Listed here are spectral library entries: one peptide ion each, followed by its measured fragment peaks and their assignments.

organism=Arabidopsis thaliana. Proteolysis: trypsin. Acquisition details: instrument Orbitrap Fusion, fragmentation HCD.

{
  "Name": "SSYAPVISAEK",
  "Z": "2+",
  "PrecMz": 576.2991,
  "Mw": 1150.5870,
  "MZ": [86.096, 102.055, 103.430, 104.053, 104.063, 120.081, 129.065, 129.102, 136.065, 136.075, 139.518, 140.558, 142.377, 147.076, 147.112, 159.076, 162.054, 163.576, 169.133, 175.070, 181.619, 181.638, 185.164, 197.128, 207.112, 223.107, 235.109, 239.328, 251.102, 276.154, 310.211, 320.123, 324.934, 338.134, 347.191, 350.862, 372.218, 391.160, 397.243, 409.169, 434.225, 468.282, 470.264, 547.308, 597.321, 619.311, 646.377, 700.358, 743.428, 814.463, 838.473, 865.377, 939.519, 977.532],
  "intensity": [5, 2, 2, 2, 2, 2, 3, 3, 4, 70, 2, 2, 2, 13, 3, 4, 3, 3, 4, 9, 5, 6, 3, 11, 9, 4, 3, 3, 4, 4, 5, 49, 3, 18, 5, 4, 23, 4, 5, 6, 21, 6, 4, 20, 6, 3, 10, 3, 100, 23, 4, 3, 5, 11],
  "ion": ["immonium L/I", "immonium E", "", "", "", "", "", "y1-H2O", "", "immonium Y", "", "", "", "a2", "y1", "int(SA)", "", "", "int(PV-CO)", "b2", "", "", "", "int(PV)", "int(YA-CO)", "int(SY-CO)", "int(YA)", "", "int(SY)", "y2", "int(PVI)", "b3-H2O", "", "b3", "y3", "", "y7++", "b4-H2O", "int(PVIS)", "b4", "y4", "int(PVISA)", "", "y5", "int(PVISAE)", "", "y6", "b7-H2O", "y7", "y8", "", "", "", "y9"]
}
Match probability: 0.99

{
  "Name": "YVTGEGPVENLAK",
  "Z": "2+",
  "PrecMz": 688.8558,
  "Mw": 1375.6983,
  "MZ": [91.054, 92.504, 101.070, 114.842, 128.662, 129.102, 130.050, 136.075, 147.064, 147.076, 147.113, 155.081, 159.076, 159.091, 161.641, 169.133, 170.045, 173.092, 173.128, 181.635, 187.071, 197.128, 201.124, 213.086, 218.149, 226.155, 230.113, 231.097, 235.144, 248.124, 263.139, 288.119, 301.152, 310.214, 325.223, 345.139, 364.191, 365.186, 386.223, 408.958, 414.735, 438.308, 445.277, 506.038, 521.294, 549.285, 551.389, 574.322, 622.280, 622.426, 671.367, 680.366, 737.462, 738.458, 762.339, 770.444, 771.445, 787.395, 827.463, 828.465, 877.514, 878.516, 887.473, 895.527, 896.528, 957.510, 1013.532, 1014.533, 1029.526, 1041.583, 1059.596, 1097.579, 1114.580, 1115.580, 1129.631, 1130.633, 1231.669],
  "intensity": [3, 2, 2, 2, 2, 9, 32, 92, 6, 71, 7, 3, 12, 7, 3, 4, 5, 4, 9, 12, 10, 12, 9, 5, 5, 5, 9, 4, 100, 54, 31, 10, 14, 7, 6, 5, 5, 6, 5, 5, 6, 12, 9, 5, 5, 7, 5, 13, 5, 7, 6, 25, 5, 6, 5, 10, 18, 5, 27, 39, 6, 14, 5, 12, 18, 10, 16, 26, 5, 8, 22, 5, 14, 60, 9, 29, 16],
  "ion": ["", "", "", "", "", "y1-H2O", "", "immonium Y", "", "", "y1", "", "", "", "", "", "", "", "", "", "", "", "y2-NH3", "", "y2", "", "", "", "a2", "", "b2", "int(TGE)", "", "", "", "int(TGEG)", "b3", "", "", "", "", "", "y4", "", "", "y11-NH3++", "", "y5", "", "", "", "", "", "", "", "y7", "", "", "y8", "", "", "", "", "", "", "", "y10", "", "", "", "", "", "y11", "", "", "", ""]
}
Match probability: 0.99

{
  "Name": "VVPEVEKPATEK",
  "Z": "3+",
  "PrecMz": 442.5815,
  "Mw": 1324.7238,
  "MZ": [102.055, 113.018, 129.102, 130.086, 133.061, 137.438, 141.102, 147.113, 169.097, 170.883, 171.149, 181.633, 183.113, 190.661, 199.108, 199.144, 201.123, 211.108, 227.103, 229.118, 231.098, 240.134, 240.161, 252.134, 258.145, 270.145, 273.150, 276.156, 283.153, 286.627, 297.191, 298.176, 326.171, 357.214, 359.192, 370.862, 376.537, 377.203, 381.179, 399.187, 417.198, 417.718, 427.219, 430.230, 448.239, 451.253, 455.213, 468.244, 491.251, 497.767, 500.251, 506.769, 509.266, 515.774, 520.758, 527.282, 537.282, 542.152, 545.292, 555.294, 564.300, 565.282, 583.309, 613.833, 623.435, 626.352, 636.324, 638.325, 655.374, 656.330, 670.387, 673.388, 751.395, 755.389, 773.398, 784.419, 802.428, 852.438, 866.430, 883.484, 884.445, 901.292, 901.496, 911.467, 981.480, 1012.524, 1030.536, 1161.896],
  "intensity": [3, 1, 29, 8, 2, 1, 2, 14, 3, 1, 100, 5, 3, 1, 42, 23, 7, 2, 66, 5, 2, 15, 2, 3, 9, 5, 12, 4, 1, 1, 2, 2, 17, 2, 3, 3, 22, 13, 3, 9, 2, 2, 3, 2, 7, 12, 13, 2, 3, 2, 2, 13, 2, 12, 1, 13, 2, 1, 67, 5, 52, 2, 5, 2, 1, 2, 1, 1, 3, 2, 2, 18, 2, 4, 2, 6, 21, 2, 1, 4, 3, 1, 37, 2, 2, 5, 17, 1],
  "ion": ["immonium E", "", "y1-H2O", "y1-NH3", "", "", "int(PA-CO)", "y1", "int(PA)", "", "a2", "", "", "", "int(PE-CO)", "b2", "int(EV-CO)", "int(EV-H2O)", "int(PE)", "int(EV)", "int(TE)", "", "", "int(PAT-H2O)", "y2-H2O", "int(PAT)", "y5++", "y2", "", "", "int(KPA)", "", "int(VPE)", "int(VEK)", "y3-H2O", "", "y10+++", "y3", "", "int(PATE)", "", "", "", "y4-H2O", "y4", "y8++", "int(PEVE)", "", "", "", "", "y9-H2O++", "", "y9++", "", "y5-H2O", "", "", "y5", "y10-H2O++", "y10++", "", "int(PEVEK)", "y11++", "", "", "", "", "y6-H2O", "", "", "y6", "", "", "", "y7-H2O", "y7", "", "", "y8-H2O", "", "", "y8", "", "", "y9-H2O", "y9", ""]
}
Match probability: 0.99

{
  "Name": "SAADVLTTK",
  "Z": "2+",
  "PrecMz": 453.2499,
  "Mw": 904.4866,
  "MZ": [84.081, 86.096, 87.055, 102.055, 115.086, 116.594, 129.102, 131.081, 131.093, 143.081, 147.077, 147.113, 157.097, 159.076, 170.462, 175.144, 181.624, 181.641, 185.092, 187.071, 187.109, 196.170, 204.135, 205.101, 213.160, 215.102, 215.140, 230.114, 230.151, 233.096, 248.161, 254.161, 258.109, 259.104, 273.765, 281.017, 286.140, 292.681, 328.184, 331.198, 345.140, 349.209, 411.223, 429.227, 444.282, 447.220, 462.294, 482.264, 500.272, 543.341, 560.305, 561.361, 583.298, 584.352, 673.388, 676.389, 729.415, 747.425],
  "intensity": [5, 8, 11, 2, 4, 2, 9, 100, 3, 3, 2, 8, 14, 54, 2, 2, 6, 4, 7, 4, 2, 2, 3, 10, 4, 5, 3, 6, 3, 4, 13, 2, 3, 2, 2, 2, 14, 6, 3, 3, 3, 21, 3, 3, 4, 5, 12, 3, 3, 3, 5, 17, 3, 8, 6, 18, 3, 42],
  "ion": ["immonium K-NH3", "immonium L/I", "", "", "int(AA-CO)", "", "y1-H2O", "a2", "", "int(AA)", "", "y1", "", "b2", "", "", "", "", "", "int(AD)", "int(DV-CO)", "", "", "", "int(VL)", "int(DV)", "int(LT)", "b3", "y2-H2O", "", "y2", "", "int(AAD)", "", "", "", "int(ADV)", "", "", "y3-H2O", "b4", "y3", "", "", "y4-H2O", "", "y4", "", "", "", "", "y5", "", "", "", "y6", "y7-H2O", "y7"]
}
Match probability: 0.99

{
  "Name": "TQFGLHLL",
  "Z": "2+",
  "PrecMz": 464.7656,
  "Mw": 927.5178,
  "MZ": [84.044, 86.096, 99.266, 101.071, 110.071, 119.081, 120.080, 146.504, 161.173, 179.408, 181.634, 195.076, 200.140, 202.119, 212.102, 214.024, 223.154, 230.113, 231.113, 245.185, 251.149, 255.442, 267.149, 308.172, 358.182, 382.246, 405.239, 419.243, 421.256, 427.245, 428.229, 455.240, 538.276, 540.327, 552.350, 566.273, 568.324, 633.339, 634.340, 699.420, 810.454],
  "intensity": [16, 40, 6, 7, 58, 100, 57, 6, 8, 7, 30, 36, 9, 12, 7, 6, 10, 49, 11, 8, 29, 8, 19, 29, 7, 30, 9, 8, 11, 30, 8, 46, 10, 27, 25, 14, 37, 8, 24, 36, 7],
  "ion": ["immonium Q-NH3", "immonium L/I", "", "immonium Q", "immonium H", "", "immonium F", "", "", "", "", "", "", "a2", "b2-H2O", "", "", "b2", "", "y2", "", "", "", "int(GLH)", "", "y3", "", "", "int(GLHL)", "", "", "int(FGLH)", "", "", "y5", "", "", "", "", "y6", "y7-NH3"]
}
Match probability: 0.95

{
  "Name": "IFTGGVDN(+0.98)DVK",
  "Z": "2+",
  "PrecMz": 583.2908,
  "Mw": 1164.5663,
  "MZ": [84.044, 84.081, 86.091, 86.096, 97.526, 99.559, 99.820, 101.071, 120.072, 120.081, 129.102, 130.086, 136.075, 138.055, 143.118, 147.076, 147.113, 151.069, 159.076, 162.790, 169.774, 181.631, 190.466, 200.139, 202.053, 216.097, 219.081, 221.128, 228.171, 233.144, 233.165, 246.156, 246.181, 249.123, 261.160, 287.171, 291.916, 311.750, 330.138, 346.087, 361.208, 476.235, 515.253, 518.245, 574.785, 591.263, 660.247, 661.247, 691.338, 716.392, 717.387, 747.350, 748.352, 790.307, 804.371, 805.375, 832.407, 833.431, 888.418, 905.419, 906.219, 906.422, 915.385, 916.404, 967.133, 996.497, 1035.471, 1053.487, 1168.846],
  "intensity": [2, 3, 3, 52, 2, 2, 2, 2, 5, 66, 12, 8, 24, 5, 19, 3, 17, 3, 6, 3, 3, 14, 3, 4, 4, 4, 5, 10, 4, 2, 100, 4, 36, 8, 37, 4, 3, 3, 3, 6, 21, 28, 6, 38, 11, 16, 7, 8, 4, 4, 5, 9, 13, 5, 20, 42, 5, 10, 6, 33, 4, 99, 4, 10, 4, 11, 10, 17, 4],
  "ion": ["", "immonium K-NH3", "", "immonium L/I", "", "", "", "", "", "immonium F", "y1-H2O", "y1-NH3", "", "", "", "", "y1", "", "int(TG)", "", "", "", "", "", "", "int(TGG)", "", "int(FT-CO)", "y2-H2O", "", "a2", "", "y2", "int(FT)", "b2", "", "", "", "", "int(DN(+0.98)D)", "y3", "y4", "", "", "prec-NH3++", "y5", "", "", "", "", "", "y7", "", "", "y8", "b8", "", "", "", "y9", "", "", "", "", "", "", "y10-NH3", "", ""]
}
Match probability: 0.99